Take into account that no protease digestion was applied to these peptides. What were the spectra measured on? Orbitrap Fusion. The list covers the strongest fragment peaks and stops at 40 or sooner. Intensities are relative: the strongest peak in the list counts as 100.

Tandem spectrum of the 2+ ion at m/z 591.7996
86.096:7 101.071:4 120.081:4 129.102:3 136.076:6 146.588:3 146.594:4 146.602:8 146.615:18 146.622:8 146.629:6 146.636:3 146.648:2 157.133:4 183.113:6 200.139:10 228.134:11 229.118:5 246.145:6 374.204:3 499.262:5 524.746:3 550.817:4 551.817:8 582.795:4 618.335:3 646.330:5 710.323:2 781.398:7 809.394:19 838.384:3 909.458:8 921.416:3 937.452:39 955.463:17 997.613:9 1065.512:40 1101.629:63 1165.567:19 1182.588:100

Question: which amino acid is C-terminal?
The residue is valine (V).

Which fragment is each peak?
y2 +QV 246.145; y3 +Q 374.204; y7 955.463; b2 +NL 228.134; b4 +DR 499.262; b5 +F 646.330; b6 +Y 809.394; b7 +Q 937.452; b8 +Q 1065.512; y2-NH3 229.118; b8-NH3++ 524.746; a2 200.139; a5 618.335; a6 781.398; a7 909.458; precursor-H2O++ 582.795; precursor 1182.588; L/I immonium 86.096; Q immonium 101.071; F immonium 120.081; Y immonium 136.076

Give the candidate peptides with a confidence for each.
NLDRFYQQV
Confidence: very strong

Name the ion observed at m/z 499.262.
m/z 499.262 is b4: the first 4 residues (NLDR), charge 1+.

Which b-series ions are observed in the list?
b2, b4, b5, b6, b7 and b8.

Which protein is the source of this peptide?
Protein transport protein Sec16A (SEC16A, O15027), residues 1036 to 1044.

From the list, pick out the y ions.
y2, y3 and y7.